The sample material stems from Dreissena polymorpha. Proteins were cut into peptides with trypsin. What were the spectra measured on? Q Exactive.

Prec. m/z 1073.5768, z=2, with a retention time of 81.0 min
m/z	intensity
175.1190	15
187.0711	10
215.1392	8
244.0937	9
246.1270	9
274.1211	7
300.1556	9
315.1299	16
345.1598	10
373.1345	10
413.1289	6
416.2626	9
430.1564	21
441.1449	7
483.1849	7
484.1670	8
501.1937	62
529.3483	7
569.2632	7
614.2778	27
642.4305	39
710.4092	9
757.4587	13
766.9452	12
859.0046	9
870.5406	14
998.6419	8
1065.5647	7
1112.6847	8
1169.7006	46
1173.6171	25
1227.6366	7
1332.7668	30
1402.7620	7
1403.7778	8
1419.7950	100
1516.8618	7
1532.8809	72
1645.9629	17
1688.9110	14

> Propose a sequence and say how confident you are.
- DAQDAIISYGNKLDLLLQR: 99%

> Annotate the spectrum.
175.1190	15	y(1)
187.0711	10	b(2)
215.1392	8	?
244.0937	9	internal-QD
246.1270	9	?
274.1211	7	?
300.1556	9	internal-DAI
315.1299	16	b(3)
345.1598	10	?
373.1345	10	?
413.1289	6	b(4)-NH3
416.2626	9	y(3)
430.1564	21	b(4)
441.1449	7	?
483.1849	7	b(5)-H2O
484.1670	8	b(5)-NH3
501.1937	62	b(5)
529.3483	7	y(4)
569.2632	7	?
614.2778	27	b(6)
642.4305	39	y(5)
710.4092	9	?
757.4587	13	y(6)
766.9452	12	y(13)^2
859.0046	9	y(15)^2
870.5406	14	y(7)
998.6419	8	y(8)
1065.5647	7	?
1112.6847	8	y(9)
1169.7006	46	y(10)
1173.6171	25	?
1227.6366	7	?
1332.7668	30	y(11)
1402.7620	7	y(12)-NH3
1403.7778	8	?
1419.7950	100	y(12)
1516.8618	7	?
1532.8809	72	y(13)
1645.9629	17	y(14)
1688.9110	14	?

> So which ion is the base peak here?
m/z 1419.7950 represents y(12), namely the last 12 residues (SYGNKLDLLLQR), charge 1+.

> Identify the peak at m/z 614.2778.
m/z 614.2778, ion b(6), the first 6 residues (DAQDAI), charge 1+.

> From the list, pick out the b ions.
b2, b3, b4, b5 and b6.